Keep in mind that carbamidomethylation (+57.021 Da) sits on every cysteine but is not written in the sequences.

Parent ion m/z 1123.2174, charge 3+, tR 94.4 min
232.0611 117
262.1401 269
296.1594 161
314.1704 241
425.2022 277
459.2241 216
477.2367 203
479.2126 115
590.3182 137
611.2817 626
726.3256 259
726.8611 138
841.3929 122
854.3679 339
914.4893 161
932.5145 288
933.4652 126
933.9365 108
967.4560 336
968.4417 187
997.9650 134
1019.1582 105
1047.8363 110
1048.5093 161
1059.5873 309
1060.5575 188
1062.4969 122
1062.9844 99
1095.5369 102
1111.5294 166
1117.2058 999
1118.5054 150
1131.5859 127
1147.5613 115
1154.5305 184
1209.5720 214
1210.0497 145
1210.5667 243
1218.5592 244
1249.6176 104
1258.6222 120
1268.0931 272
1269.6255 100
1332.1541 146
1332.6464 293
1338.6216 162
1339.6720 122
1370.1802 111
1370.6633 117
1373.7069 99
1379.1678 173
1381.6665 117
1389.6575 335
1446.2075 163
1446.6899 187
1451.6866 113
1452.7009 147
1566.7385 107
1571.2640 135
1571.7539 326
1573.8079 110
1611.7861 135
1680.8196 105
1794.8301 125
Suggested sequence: [+42.0106]-LASYLDKVQALEEANNDLENKIQDWYDK
Estimated probability: 90%
Other contenders: none
Theoretical neutral mass: 3366.6256 Da | Precursor mass error: +1.4 ppm | Cleavages seen: 22 of 27 | Measured neutral mass: 3366.630 Da | Residues the ladder does not order: L1-A2, E13-A14, D17-L18, Q23-D24, D27-K28
Peaks accounted for: 262.14: y2 | 425.20: y3 | 611.28: y4 | 854.37: y6 | 967.46: y7 | 1095.54: y8 | 1209.57: y9 | 1338.62: y10 | 1566.74: y12 | 1680.82: y13 | 1794.83: y14 | 997.97: y16 2+ | 1062.50: y17 2+ | 1154.53: y19 2+ | 1218.56: y20 2+ | 1268.09: y21 2+ | 1332.15: y22 2+ | 1389.66: y23 2+ | 1446.21: y24 2+ | 1571.26: y26 2+ | 1047.84: y26 3+ | 314.17: b3 | 477.24: b4 | 590.32: b5 | 932.51: b8 | 1060.56: b9 | 1131.59: b10 | 1373.71: b12 | 1573.81: b14 | 1379.17: b24 2+ | 1210.05: y20-NH3 2+ | 296.16: b3-H2O | 459.22: b4-H2O | 914.49: b8-H2O | 1370.18: b24-H2O 2+ | 1370.66: b24-NH3 2+ | 1117.21: p-H2O 3+ | 479.21: SYLD internal | 1210.57: y9 iso1 | 1332.65: y22 2+ iso1 | 1571.75: y26 2+ iso1

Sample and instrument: The sample under study is from Mus musculus. For digestion, trypsin was used. Mass spectrometer: Q Exactive HF. Fragmentation method: HCD.